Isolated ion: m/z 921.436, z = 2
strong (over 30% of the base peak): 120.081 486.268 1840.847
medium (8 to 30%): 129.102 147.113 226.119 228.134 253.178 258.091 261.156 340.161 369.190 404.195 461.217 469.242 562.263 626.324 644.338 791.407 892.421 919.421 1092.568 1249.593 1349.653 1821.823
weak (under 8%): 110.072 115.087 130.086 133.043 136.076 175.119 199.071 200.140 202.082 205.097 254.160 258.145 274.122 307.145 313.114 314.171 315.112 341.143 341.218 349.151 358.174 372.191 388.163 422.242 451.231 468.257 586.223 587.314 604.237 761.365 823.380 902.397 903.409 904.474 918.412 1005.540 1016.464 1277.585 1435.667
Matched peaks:
y1: 147.113
y2: 261.156
y4: 486.268
y5: 587.314
y6: 644.338
y7: 791.407
y9: 1005.540
y10: 1092.568
b4: 349.151
y1-H2O: 129.102
y1-NH3: 130.086
y3-NH3: 372.191
y4-H2O: 468.257
y4-NH3: 469.242
y6-H2O: 626.324
b3-H2O: 274.122
b5-H2O: 388.163
b7-H2O: 604.237
b15-H2O: 1435.667
internal-GGS: 202.082
internal-GF: 205.097
internal-PQ: 226.119
internal-PQN: 340.161
F immonium: 120.081
First choice: SGFGGSEQSTLFGTPQNK
Certainty: 99%
Modified residues: none
Formula: C79H120N22O29
Specificity: one end was not made by the enzyme

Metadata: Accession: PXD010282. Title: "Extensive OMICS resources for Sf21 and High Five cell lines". Species in the dataset: Spodoptera frugiperda and Trichoplusia ni. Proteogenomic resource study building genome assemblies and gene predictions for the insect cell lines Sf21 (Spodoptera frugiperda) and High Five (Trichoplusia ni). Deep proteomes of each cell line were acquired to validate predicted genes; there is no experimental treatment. The sample: strain: Sf21; material: cells; extract: tryptic peptides, high pH reversed-phase prefractionated; method: MaxQuant Andromeda peak list, HCD FTMS. The protein sample was treated with trypsin for digestion. Charge deconvolution was applied to those fragments whose charge was readable.